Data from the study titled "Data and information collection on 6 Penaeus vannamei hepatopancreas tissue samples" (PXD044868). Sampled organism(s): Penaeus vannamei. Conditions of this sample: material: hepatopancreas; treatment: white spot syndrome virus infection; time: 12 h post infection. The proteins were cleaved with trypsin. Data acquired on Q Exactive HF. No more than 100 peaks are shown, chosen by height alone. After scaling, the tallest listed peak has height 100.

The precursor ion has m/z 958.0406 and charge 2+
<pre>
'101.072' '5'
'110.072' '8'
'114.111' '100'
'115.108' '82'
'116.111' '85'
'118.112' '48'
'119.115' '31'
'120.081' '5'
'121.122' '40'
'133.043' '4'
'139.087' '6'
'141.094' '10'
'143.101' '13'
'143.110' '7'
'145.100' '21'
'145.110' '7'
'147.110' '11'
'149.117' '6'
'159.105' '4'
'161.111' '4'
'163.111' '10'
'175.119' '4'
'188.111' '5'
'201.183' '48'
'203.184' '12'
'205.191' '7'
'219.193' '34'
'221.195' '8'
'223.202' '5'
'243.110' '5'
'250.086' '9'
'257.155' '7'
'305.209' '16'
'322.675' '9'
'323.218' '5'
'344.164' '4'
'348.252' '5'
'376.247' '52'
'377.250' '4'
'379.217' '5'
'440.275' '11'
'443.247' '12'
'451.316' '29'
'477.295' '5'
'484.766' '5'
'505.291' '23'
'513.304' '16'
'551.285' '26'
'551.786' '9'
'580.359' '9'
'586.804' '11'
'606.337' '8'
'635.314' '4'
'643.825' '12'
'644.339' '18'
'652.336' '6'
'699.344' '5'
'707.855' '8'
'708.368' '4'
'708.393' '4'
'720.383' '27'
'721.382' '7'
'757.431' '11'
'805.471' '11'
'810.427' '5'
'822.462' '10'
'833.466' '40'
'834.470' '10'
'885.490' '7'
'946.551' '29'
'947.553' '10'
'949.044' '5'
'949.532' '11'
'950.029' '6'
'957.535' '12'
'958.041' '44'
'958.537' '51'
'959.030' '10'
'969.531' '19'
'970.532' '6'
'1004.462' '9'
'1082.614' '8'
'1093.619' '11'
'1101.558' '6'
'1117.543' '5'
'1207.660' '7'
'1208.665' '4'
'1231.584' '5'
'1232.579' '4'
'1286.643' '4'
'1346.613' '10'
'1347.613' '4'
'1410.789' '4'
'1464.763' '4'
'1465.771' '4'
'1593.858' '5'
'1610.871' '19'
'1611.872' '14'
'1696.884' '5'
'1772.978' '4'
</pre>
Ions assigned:
101.07 Q immonium
114.11 reporter ion
115.11 reporter ion
116.11 reporter ion
118.11 reporter ion
119.12 reporter ion
121.12 reporter ion
348.25 a1
376.25 b1
377.25 b1 iso1
451.32 y1
477.30 a2
505.29 b2
580.36 y2
606.34 b3
720.38 b4
721.38 b4 iso1
805.47 a5
822.46 y4
833.47 b5
834.47 b5 iso1
946.55 b6
947.55 b6 iso1
949.04 precursor-H2O^2+
949.53 precursor-NH3^2+
950.03 precursor-NH3^2+ iso1
958.04 precursor^2+
958.54 precursor^2+ iso1
959.03 precursor^2+ iso2
969.53 y5
970.53 y5 iso1
1082.61 y6
1093.62 b7
1207.66 b8
1208.67 b8 iso1
1410.79 y9
1464.76 b10
1465.77 b10 iso1
Match: [iTRAQ8plex]-AETNLIFNQEK[iTRAQ8plex]
Conf.: 99%
Mods: an iTRAQ 8-plex tag on the N-terminus and an iTRAQ 8-plex tag on K11
Molecular formula: C71[13C]14H139N21[15N]2O26
Calculated mass: 1914.0672 Da
Mass error: -0.3 ppm
Bonds covered: 10 of 10
From protein: Integrin alpha 8 (C7M84_014185, A0A3R7QHL0)
Organism: Penaeus vannamei
Measured neutral mass: 1914.067 Da
Residues the ladder does not order: none